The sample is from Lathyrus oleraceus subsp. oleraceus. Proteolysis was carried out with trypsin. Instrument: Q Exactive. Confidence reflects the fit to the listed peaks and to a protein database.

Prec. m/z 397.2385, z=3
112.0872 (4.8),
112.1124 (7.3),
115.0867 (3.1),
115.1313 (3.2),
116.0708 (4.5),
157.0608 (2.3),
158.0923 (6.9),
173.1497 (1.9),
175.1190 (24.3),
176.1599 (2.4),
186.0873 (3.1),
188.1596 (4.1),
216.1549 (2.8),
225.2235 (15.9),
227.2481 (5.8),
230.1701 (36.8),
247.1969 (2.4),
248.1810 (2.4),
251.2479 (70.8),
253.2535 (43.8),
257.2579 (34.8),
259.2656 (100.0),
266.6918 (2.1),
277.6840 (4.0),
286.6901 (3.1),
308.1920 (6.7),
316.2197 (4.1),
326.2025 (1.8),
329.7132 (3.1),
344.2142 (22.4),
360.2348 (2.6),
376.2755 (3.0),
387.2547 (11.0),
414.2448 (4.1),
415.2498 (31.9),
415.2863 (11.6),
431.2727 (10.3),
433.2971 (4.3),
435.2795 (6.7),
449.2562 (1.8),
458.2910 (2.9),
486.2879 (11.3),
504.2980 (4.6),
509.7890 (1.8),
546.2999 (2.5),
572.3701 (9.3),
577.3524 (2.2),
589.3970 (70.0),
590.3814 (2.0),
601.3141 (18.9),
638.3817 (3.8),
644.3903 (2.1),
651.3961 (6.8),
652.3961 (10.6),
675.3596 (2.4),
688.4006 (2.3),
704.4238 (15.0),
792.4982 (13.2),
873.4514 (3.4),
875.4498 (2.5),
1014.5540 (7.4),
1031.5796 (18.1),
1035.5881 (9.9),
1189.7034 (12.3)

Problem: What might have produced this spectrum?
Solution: [TMT6plex]-NAADGK[TMT6plex]R [confident]

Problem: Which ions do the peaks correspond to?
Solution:
112.0872,R-NH3 immonium
158.0923,y1-NH3+
175.1190,y1+
230.1701,cleaved tag
266.6918,y2++
286.6901,y3-NH3++
316.2197,a1+
344.2142,b1+
387.2547,a2+
415.2498,b2+
458.2910,a3+
486.2879,b3+
572.3701,y3-NH3+
589.3970,y3+
601.3141,b4+
704.4238,y4+
1189.7034,precursor+

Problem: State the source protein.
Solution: Uncharacterized protein (KIW84_015425, A0A9D5BQR4, Pisum sativum), residues 50 to 56 (other genes whose proteins hold it: 1).

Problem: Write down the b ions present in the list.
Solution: b1, b2, b3 and b4.

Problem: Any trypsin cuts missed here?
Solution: 1; cleavage was missed after K6.

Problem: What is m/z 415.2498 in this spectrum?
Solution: The peak at m/z 415.2498 comes from b2+, that is, the first 2 residues (NA), charge 1+.